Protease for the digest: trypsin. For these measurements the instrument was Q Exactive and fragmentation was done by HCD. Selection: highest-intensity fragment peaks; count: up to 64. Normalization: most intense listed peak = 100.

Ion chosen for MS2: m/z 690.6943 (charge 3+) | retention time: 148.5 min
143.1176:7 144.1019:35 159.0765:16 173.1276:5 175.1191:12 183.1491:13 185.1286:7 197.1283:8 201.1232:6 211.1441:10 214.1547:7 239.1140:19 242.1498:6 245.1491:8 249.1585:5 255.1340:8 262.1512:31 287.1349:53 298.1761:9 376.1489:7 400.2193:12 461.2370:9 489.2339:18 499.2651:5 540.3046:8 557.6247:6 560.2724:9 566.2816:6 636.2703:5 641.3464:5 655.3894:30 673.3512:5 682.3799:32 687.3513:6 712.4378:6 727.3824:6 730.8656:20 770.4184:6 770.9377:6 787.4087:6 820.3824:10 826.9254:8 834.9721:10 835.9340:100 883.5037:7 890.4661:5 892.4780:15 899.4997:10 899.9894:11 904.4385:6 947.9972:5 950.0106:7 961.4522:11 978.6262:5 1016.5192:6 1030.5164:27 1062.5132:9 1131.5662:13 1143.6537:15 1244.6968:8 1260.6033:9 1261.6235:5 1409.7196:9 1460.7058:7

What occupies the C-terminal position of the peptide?
R (arginine).

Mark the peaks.
b2 = 159.0765; int IS-CO = 173.1276; y1 = 175.1191; int LP-CO = 183.1491; int IS = 201.1232; int LP = 211.1441; int QL-CO = 214.1547; int QL = 242.1498; y2 = 262.1512; b3 = 287.1349; int PIS = 298.1761; b4 = 400.2193; int PISLE = 540.3046; y10++ = 566.2816; int PISLET = 641.3464; y12++ = 687.3513; y13++ = 730.8656; y14++ = 787.4087; y7 = 820.3824; y15-H2O++ = 826.9254; y15++ = 835.9340; y16++ = 892.4780; y17-NH3++ = 947.9972; y9 = 1030.5164; y10 = 1131.5662; y11 = 1260.6033; y11 13C = 1261.6235

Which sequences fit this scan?
SAQLPISLETPIGKEEDSR
Conf.: confident